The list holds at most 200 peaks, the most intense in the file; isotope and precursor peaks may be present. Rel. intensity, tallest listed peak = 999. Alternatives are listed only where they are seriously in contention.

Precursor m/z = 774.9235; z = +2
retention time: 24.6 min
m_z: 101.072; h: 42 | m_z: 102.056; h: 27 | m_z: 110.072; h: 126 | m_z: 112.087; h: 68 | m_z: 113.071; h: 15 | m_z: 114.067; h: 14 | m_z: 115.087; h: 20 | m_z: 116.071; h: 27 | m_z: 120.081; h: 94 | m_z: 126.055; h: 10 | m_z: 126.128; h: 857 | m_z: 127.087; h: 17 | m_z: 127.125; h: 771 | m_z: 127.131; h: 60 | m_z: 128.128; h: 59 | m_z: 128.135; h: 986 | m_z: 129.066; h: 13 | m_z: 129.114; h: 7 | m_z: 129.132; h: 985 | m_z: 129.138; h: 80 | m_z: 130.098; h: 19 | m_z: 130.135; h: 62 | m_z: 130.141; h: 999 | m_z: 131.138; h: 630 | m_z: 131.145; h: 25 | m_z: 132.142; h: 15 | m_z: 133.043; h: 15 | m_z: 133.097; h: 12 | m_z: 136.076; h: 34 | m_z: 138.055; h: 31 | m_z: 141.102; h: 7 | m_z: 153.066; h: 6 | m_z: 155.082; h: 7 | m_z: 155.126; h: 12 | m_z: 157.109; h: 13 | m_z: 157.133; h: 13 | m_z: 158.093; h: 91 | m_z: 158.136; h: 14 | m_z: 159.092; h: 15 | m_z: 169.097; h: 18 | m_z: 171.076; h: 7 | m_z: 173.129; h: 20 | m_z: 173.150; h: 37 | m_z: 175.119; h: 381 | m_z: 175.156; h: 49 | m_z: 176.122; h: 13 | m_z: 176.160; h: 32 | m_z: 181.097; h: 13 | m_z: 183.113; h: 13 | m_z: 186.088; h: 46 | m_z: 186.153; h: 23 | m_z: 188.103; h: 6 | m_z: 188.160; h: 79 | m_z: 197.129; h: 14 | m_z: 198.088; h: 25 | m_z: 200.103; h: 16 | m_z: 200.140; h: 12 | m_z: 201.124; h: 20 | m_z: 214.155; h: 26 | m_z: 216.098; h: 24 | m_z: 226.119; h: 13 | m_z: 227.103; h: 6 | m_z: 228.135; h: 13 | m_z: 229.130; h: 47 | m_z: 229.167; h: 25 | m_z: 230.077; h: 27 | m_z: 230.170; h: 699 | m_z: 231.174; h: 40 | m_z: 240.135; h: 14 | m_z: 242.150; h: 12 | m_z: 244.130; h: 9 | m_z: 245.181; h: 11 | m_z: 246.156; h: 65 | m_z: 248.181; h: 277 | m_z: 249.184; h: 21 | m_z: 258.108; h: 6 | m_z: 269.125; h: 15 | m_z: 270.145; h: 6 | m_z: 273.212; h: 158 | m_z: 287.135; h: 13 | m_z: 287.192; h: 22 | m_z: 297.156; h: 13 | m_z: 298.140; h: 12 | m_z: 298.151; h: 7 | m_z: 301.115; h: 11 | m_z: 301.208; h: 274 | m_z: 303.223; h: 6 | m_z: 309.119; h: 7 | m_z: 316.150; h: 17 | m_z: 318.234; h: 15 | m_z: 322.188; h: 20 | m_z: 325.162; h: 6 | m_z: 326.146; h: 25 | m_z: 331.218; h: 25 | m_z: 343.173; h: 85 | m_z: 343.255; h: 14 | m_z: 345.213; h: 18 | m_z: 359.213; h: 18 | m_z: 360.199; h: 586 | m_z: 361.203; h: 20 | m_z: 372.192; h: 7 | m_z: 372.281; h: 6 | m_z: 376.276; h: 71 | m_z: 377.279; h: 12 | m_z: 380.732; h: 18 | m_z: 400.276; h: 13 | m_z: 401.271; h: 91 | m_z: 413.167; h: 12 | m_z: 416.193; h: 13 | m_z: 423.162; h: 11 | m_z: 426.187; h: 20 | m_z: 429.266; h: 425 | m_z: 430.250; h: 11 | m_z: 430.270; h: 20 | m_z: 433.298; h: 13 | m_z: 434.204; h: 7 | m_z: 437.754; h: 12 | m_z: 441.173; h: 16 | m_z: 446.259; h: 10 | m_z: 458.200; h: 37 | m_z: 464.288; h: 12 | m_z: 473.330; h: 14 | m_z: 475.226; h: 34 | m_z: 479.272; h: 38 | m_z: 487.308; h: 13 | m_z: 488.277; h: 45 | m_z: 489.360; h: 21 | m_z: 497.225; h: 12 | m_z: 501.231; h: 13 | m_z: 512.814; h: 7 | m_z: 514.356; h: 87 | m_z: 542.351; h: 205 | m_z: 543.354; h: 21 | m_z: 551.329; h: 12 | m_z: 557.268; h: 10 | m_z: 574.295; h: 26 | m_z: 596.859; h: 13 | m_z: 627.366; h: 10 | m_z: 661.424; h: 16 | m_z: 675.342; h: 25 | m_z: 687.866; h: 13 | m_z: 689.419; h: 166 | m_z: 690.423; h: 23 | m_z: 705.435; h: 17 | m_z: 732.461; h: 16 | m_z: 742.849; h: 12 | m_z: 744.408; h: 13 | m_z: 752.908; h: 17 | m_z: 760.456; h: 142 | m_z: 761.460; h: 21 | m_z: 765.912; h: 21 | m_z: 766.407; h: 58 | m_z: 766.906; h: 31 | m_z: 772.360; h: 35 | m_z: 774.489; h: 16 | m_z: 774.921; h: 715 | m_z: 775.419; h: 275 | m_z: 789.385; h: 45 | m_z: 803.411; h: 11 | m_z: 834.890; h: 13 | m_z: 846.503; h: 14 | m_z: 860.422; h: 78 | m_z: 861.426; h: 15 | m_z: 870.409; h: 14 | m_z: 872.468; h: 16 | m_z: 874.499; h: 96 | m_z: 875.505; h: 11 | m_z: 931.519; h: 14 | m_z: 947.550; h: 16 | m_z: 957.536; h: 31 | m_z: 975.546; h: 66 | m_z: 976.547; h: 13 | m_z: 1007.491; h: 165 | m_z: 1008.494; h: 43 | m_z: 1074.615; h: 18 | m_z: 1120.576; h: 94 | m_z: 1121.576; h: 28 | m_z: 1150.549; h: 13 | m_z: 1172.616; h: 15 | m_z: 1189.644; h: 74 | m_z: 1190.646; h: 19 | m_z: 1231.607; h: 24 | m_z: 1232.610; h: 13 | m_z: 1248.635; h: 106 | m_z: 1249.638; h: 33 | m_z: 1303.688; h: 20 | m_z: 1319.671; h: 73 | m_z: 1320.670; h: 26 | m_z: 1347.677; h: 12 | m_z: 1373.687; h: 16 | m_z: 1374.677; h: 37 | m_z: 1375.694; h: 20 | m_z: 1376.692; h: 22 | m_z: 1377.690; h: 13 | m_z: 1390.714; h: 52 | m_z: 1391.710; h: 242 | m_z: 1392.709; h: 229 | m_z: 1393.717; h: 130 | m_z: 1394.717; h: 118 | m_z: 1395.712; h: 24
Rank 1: (tmt)-AQIFANTVDNAR [99%]
Modifications: a TMT 6/10/11-plex tag on the N-terminus
Monoisotopic mass: 1547.8259 Da
Bonds covered: 11 of 11
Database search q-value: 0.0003
Protein match: Keratin, type I cytoskeletal 18 (KRT18, P05783)
Protein positions: 138-149
Taxon: Homo sapiens
Measured neutral mass: 1547.832 Da
Ion assignments: 101.072 (Imm-Q); 112.087 (Imm-R-NH3); 120.081 (Imm-F); 126.128 (reporter); 127.125 (reporter); 127.131 (reporter); 128.128 (reporter); 128.135 (reporter); 129.114 (Imm-R); 129.132 (reporter); 129.138 (reporter); 130.135 (reporter); 130.141 (reporter); 131.138 (reporter); 131.145 (reporter); 132.142 (reporter M+1); 157.109 (y(1)-H2O); 158.093 (y(1)-NH3); 173.129 (internal TV-CO); 175.119 (y(1)); 176.122 (y(1) M+1); 183.113 (internal TV-H2O); 186.088 (internal AN); 188.103 (internal NT-CO); 198.088 (internal NT-H2O); 201.124 (internal TV); 214.155 (internal QI-CO); 216.098 (internal NT); 229.130 (y(2)-NH3); 230.077 (internal DN); 230.170 (intact tag); 231.174 (intact tag M+1); 242.150 (internal QI); 246.156 (y(2)); 269.125 (internal ANT-H2O); 273.212 (a(1)); 287.135 (internal ANT); 298.140 (internal TVD-H2O); 301.115 (internal DNA); 301.208 (b(1)); 316.150 (internal TVD); 343.173 (y(3)-NH3); 360.199 (y(3)); 361.203 (y(3) M+1); 401.271 (a(2)); 429.266 (b(2)); 430.270 (b(2) M+1); 434.204 (internal FANT); 458.200 (y(4)-NH3); 475.226 (y(4)); 514.356 (a(3)); 542.351 (b(3)); 543.354 (b(3) M+1); 557.268 (y(5)-NH3); 574.295 (y(5)); 661.424 (a(4)); 675.342 (y(6)); 689.419 (b(4)); 690.423 (b(4) M+1); 732.461 (a(5)); 760.456 (b(5)); 761.460 (b(5) M+1); 765.912 (parent-H2O++); 766.407 (parent-NH3++); 766.906 (parent-NH3++ M+1); 772.360 (y(7)-NH3); 774.921 (parent++); 775.419 (parent++ M+1); 789.385 (y(7)); 846.503 (a(6)); 860.422 (y(8)); 861.426 (y(8) M+1); 874.499 (b(6)); 875.505 (b(6) M+1); 947.550 (a(7)); 957.536 (b(7)-H2O); 975.546 (b(7)); 976.547 (b(7) M+1); 1007.491 (y(9)); 1008.494 (y(9) M+1); 1074.615 (b(8)); 1120.576 (y(10)); 1121.576 (y(10) M+1); 1172.616 (b(9)-NH3); 1189.644 (b(9)); 1190.646 (b(9) M+1); 1231.607 (y(11)-NH3); 1232.610 (y(11)-NH3 M+1); 1248.635 (y(11)); 1249.638 (y(11) M+1); 1303.688 (b(10))

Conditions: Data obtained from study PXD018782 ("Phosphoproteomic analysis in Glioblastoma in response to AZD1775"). Organism: Homo sapiens. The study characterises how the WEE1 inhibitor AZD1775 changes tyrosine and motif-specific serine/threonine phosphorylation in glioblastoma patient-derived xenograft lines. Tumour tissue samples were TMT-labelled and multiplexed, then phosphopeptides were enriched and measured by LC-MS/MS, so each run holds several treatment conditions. Digestion was done with trypsin. Frag. method: HCD.